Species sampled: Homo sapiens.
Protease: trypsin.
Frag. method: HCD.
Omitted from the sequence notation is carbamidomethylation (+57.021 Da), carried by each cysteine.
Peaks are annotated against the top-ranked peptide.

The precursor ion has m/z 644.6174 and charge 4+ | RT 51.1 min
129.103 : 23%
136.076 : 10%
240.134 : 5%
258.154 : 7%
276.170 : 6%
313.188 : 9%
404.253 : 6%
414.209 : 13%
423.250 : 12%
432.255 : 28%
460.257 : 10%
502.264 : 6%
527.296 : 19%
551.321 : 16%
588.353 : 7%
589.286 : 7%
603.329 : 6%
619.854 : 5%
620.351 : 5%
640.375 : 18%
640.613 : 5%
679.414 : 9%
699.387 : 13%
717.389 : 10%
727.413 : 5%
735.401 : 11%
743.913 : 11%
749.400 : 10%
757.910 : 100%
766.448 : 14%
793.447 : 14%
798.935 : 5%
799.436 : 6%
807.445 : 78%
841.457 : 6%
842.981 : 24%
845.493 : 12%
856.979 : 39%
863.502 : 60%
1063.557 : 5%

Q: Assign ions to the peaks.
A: y3 +KEK = 404.253 | y4 +F = 551.321 | y5 +K = 679.414 | y6 +S = 766.448 | y7 +P = 863.502 | y7²⁺ = 432.255 | b3 +RQE = 414.209 | b4 +I = 527.296 | b5 +L = 640.375 | b6 +S = 727.413 | b7 +N = 841.457 | b11²⁺ = 619.854 | b13²⁺ +FE = 757.910 | b14²⁺ +V = 807.445 | b15²⁺ +V = 856.979 | y1-H2O = 129.103 | y7-H2O = 845.493 | y7-H2O²⁺ = 423.250 | b13-NH3²⁺ = 749.400 | b14-NH3²⁺ = 798.935 | internal KF = 276.170 | internal PSK = 313.188 | internal PSKF = 460.257 | internal PSKFK = 588.353 | b11²⁺+i = 620.351 | b14-NH3²⁺+i = 799.436

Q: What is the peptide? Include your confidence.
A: RQEILSNAGLRFEVVPSKFKEK
Confidence: 99%
Not ruled out: nothing close

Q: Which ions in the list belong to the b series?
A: b3, b4, b5, b6, b7, b11, b13, b14 and b15.